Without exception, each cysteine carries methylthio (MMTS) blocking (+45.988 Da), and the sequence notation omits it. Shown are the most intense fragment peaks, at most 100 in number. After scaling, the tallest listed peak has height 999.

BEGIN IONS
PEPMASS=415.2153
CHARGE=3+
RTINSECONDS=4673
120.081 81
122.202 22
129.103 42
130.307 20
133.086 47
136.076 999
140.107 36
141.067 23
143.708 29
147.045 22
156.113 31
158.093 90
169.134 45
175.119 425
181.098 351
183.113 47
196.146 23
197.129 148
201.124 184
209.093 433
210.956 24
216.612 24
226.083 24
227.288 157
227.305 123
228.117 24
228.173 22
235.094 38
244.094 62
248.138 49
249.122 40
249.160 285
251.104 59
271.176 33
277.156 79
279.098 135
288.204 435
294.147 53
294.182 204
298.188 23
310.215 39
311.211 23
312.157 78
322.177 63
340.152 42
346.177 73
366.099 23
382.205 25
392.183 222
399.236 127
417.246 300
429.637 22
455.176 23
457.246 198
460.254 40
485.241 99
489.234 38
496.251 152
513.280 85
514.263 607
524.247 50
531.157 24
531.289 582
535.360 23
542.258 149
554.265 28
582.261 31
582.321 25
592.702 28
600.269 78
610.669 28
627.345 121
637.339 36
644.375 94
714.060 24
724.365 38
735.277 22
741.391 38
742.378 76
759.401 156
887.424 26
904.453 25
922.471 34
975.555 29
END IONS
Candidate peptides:
* [Glu->pyro-Glu]-EPLYDINELR (0.75)
* other (0.25)
Matched peaks: 136.076 imm Y | 158.093 y_1-NH3 | 175.119 y_1 | 181.098 a_2 | 209.093 b_2 | 226.083 int. NE-H2O | 244.094 int. NE | 249.160 int. LY-CO | 251.104 int. YD-CO | 271.176 y_2-NH3 | 277.156 int. LY | 279.098 int. YD | 288.204 y_2 | 294.182 a_3 | 322.177 b_3 | 392.183 int. LYD | 399.236 y_3-H2O | 417.246 y_3 | 457.246 a_4 | 485.241 b_4 | 489.234 int. PLYD | 513.280 y_4-H2O | 514.263 y_4-NH3 | 531.289 y_4 | 582.261 b_5-H2O | 600.269 b_5 | 627.345 y_5-NH3 | 644.375 y_5 | 741.391 y_6-H2O | 742.378 y_6-NH3 | 759.401 y_6 | 904.453 y_7-H2O | 922.471 y_7

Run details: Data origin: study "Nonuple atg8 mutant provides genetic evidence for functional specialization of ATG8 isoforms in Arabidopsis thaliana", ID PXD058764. Sample species: Arabidopsis thaliana. Sample details: strain: Col-0; material: seedlings, 7-day-old; extract: streptavidin pull-down of biotinylated proteins, on-bead trypsin digest. Protein cleavage by trypsin. Run on Orbitrap Exploris 480, fragmented with HCD.